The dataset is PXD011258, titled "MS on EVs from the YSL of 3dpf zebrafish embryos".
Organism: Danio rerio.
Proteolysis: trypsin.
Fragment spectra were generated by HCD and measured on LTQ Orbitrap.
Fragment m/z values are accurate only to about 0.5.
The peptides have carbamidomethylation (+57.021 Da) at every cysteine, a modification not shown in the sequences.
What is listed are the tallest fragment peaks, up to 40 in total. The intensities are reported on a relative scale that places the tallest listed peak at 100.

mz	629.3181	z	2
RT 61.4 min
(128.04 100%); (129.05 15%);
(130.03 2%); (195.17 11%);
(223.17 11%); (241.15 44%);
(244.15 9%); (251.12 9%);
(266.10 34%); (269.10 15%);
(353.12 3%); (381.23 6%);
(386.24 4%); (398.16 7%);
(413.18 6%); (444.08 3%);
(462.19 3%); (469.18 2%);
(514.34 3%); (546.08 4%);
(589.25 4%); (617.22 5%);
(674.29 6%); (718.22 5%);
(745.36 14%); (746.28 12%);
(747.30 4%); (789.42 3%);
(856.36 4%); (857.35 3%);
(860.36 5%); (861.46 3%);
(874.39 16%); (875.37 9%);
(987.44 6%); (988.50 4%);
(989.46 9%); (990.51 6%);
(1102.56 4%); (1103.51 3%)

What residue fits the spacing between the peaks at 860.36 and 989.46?
With a residue mass of 129.04, glutamate (E) matches the gap of 129.10.

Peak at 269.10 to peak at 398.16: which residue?
The interval measures 129.06 and matches glutamate (E), residue mass 129.04.

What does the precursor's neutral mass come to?
In daltons, 1256.622, from (m/z − 1.00728) × 2.

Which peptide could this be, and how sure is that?
(+42.01)-LLEACTFHKP
Match confidence: 85%
Close rivals: something unlisted (confidence 15%)

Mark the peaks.
244.15 is y2 | 381.23 is y3 | 789.42 is y6 | 860.36 is y7 | 989.46 is y8 | 1102.56 is y9 | 269.10 is b2 | 398.16 is b3 | 469.18 is b4 | 386.24 is y6-H2O²⁺ | 251.12 is b2-H2O | 128.04 is a1 | 241.15 is a2 | 861.46 is y7 13C | 990.51 is y8 13C | 1103.51 is y9 13C

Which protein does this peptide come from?
Serotransferrin (TF, Q29443, Bos taurus), residues 695 to 704.

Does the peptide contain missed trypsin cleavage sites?
The peptide contains none.

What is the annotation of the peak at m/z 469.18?
The peak at m/z 469.18 is assigned to b4, which represents the first 4 residues (LLEA), charge 1+.